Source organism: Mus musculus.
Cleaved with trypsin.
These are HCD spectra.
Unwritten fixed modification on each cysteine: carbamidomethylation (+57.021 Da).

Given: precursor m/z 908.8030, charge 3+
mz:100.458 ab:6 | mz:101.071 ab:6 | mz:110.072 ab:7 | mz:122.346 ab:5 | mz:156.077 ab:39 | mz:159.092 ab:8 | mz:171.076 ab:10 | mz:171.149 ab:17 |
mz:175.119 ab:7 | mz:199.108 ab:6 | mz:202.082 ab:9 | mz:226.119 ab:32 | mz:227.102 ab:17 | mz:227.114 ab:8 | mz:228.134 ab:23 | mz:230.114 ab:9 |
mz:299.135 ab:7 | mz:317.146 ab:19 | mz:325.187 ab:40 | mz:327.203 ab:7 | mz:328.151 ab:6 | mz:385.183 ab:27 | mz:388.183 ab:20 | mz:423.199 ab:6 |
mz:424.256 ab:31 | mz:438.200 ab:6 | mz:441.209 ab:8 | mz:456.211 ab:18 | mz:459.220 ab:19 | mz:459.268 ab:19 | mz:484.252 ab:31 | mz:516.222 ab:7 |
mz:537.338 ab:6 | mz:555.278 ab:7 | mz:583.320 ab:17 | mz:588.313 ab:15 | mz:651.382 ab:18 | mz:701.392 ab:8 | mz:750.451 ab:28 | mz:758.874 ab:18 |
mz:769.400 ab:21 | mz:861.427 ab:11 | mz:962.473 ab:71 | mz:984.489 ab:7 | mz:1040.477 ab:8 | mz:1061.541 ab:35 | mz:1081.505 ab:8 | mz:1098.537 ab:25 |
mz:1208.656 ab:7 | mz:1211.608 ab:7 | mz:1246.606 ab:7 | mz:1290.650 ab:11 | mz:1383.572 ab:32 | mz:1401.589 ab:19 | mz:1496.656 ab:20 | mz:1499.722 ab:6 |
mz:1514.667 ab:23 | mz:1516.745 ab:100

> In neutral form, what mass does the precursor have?
It is 2723.387 Da, since (m/z − 1.00728) × 3 gives that value.

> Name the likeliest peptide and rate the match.
STQAAPQVVLNVPETQVTCLENGLR
Match confidence: 99%

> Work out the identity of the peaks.
101.071 -> Imm-Q | 171.076 -> b2-18 | 175.119 -> y1 | 299.135 -> b3-18 | 317.146 -> b3 | 325.187 -> int. PQV | 327.203 -> int. QVV | 328.151 -> int. PET | 388.183 -> b4 | 424.256 -> int. PQVV | 441.209 -> b5-18 | 456.211 -> int. PETQ | 459.220 -> b5 | 459.268 -> y4 | 537.338 -> int. PQVVL | 555.278 -> int. PETQV | 588.313 -> y5 | 651.382 -> int. PQVVLN | 701.392 -> y6 | 758.874 -> y13^2+ | 861.427 -> y7 | 962.473 -> y8 | 1061.541 -> y9 | 1208.656 -> b12 | 1290.650 -> y11 | 1499.722 -> y13-17 | 1516.745 -> y13

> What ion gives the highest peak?
The peak at m/z 1516.745 belongs to y13, i.e. the last 13 residues (PETQVTCLENGLR), charge 1+.

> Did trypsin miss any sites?
Zero.